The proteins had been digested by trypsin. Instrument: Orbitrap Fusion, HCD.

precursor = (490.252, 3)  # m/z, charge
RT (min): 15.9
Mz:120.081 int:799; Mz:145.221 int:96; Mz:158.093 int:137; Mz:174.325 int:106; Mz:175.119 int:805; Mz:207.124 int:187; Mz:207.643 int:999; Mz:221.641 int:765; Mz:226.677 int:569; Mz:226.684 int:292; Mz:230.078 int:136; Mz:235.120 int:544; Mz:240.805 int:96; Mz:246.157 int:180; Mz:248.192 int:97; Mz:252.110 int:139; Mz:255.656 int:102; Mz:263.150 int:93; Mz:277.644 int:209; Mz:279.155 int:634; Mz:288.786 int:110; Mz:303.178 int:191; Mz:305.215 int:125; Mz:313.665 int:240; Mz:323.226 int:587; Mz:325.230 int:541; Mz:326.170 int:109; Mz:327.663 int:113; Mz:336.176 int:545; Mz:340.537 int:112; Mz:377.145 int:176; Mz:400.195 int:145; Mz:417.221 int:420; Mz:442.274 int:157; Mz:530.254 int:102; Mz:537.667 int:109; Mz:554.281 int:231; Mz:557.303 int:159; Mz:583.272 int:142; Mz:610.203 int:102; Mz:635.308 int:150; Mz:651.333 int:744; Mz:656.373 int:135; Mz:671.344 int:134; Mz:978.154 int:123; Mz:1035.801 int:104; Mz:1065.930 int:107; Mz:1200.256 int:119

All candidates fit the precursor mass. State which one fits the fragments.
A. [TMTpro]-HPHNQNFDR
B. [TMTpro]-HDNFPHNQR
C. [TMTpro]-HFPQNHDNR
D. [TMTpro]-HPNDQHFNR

It is B, [TMTpro]-HDNFPHNQR. Matched ions (b and y): 3 for A, 13 for B, 3 for C and 3 for D.

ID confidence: confident, 99%
Fragment assignments:
120.081,imm F
158.093,y1-NH3
175.119,y1
207.124,int. PH-CO
221.641,b1(2+)
230.078,int. DN
235.120,int. PH
252.110,int. HN
277.644,y4(2+)
279.155,b2(2+)
303.178,y2
305.215,tag ion
326.170,y5(2+)
327.663,b3-NH3(2+)
336.176,b3(2+)
377.145,int. DNF
400.195,y3-NH3
417.221,y3
442.274,b1
554.281,y4
557.303,b2
651.333,y5
671.344,b3